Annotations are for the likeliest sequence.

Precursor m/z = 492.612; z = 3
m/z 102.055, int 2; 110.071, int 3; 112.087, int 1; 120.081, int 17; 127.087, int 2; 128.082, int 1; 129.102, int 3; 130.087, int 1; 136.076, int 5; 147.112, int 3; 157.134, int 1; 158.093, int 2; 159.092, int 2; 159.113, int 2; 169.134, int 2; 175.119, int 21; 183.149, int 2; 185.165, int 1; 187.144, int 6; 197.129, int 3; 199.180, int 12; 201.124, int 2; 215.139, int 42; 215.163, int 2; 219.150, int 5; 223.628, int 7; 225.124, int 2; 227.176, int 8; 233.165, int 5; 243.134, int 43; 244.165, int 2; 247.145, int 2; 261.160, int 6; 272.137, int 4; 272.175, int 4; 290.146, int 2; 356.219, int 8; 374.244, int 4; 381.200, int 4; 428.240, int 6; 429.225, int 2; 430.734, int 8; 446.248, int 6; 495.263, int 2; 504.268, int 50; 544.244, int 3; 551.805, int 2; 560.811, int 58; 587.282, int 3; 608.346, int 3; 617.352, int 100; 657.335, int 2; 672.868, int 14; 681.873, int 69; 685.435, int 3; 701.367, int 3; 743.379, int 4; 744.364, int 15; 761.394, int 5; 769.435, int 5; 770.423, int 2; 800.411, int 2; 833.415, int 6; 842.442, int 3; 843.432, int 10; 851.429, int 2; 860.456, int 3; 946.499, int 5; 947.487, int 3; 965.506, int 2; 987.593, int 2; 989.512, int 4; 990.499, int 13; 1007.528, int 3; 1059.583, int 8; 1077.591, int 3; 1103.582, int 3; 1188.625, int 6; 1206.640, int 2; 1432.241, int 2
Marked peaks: {"y1 +R": 175.119, "y2 +D": 290.146, "y3 +R": 446.248, "y3^2+": 223.628, "y6 +SLD": 761.394, "y6^2+": 381.200, "y7 +V": 860.456, "y7^2+": 430.734, "y8 +F": 1007.528, "y8^2+": 504.268, "y9^2+ +I": 560.811, "y10^2+ +I": 617.352, "y11^2+ +E": 681.873, "b2 +IE": 243.134, "b3 +I": 356.219, "y1-NH3": 158.093, "y2-H2O": 272.137, "y3-H2O": 428.240, "y3-NH3": 429.225, "y4-NH3": 544.244, "y5-NH3": 657.335, "y6-H2O": 743.379, "y6-NH3": 744.364, "y7-H2O": 842.442, "y7-NH3": 843.432, "y8-H2O": 989.512, "y8-NH3": 990.499, "y8-H2O^2+": 495.263, "y9-NH3": 1103.582, "y9-H2O^2+": 551.805, "y10-H2O^2+": 608.346, "y11-H2O^2+": 672.868, "b2-H2O": 225.124, "a2": 215.139, "II-CO internal": 199.180, "SL internal": 201.124, "FV-CO internal": 219.150, "II internal": 227.176, "IF-CO internal": 233.165, "FV internal": 247.145, "IF internal": 261.160, "IIF internal": 374.244, "imm(E)": 102.055, "imm(R-NH3)": 112.087, "imm(F)": 120.081}
Peptide candidates: {"IEIIFVSLDRDR": "99%"}
Elemental formula: C66H110N18O20; Calculated mass: 1474.8144 Da; Matched intensity: 85%; Cleavages seen: 9 of 11; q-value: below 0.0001; Protein match: PDI family protein (TGME49_232410, A0A125YMM3); Residues: 108-119; Observed mass: 1474.814 Da; Order not fixed by the main ion series: S7-D9

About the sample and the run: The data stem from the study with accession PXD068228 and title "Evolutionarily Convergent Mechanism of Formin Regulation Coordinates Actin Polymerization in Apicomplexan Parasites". The sample was prepared from Toxoplasma gondii ME49. Conditions of this sample: strain: ME49; extract: in-gel tryptic digest. The enzyme used for digestion was trypsin. Instrument | Orbitrap Eclipse.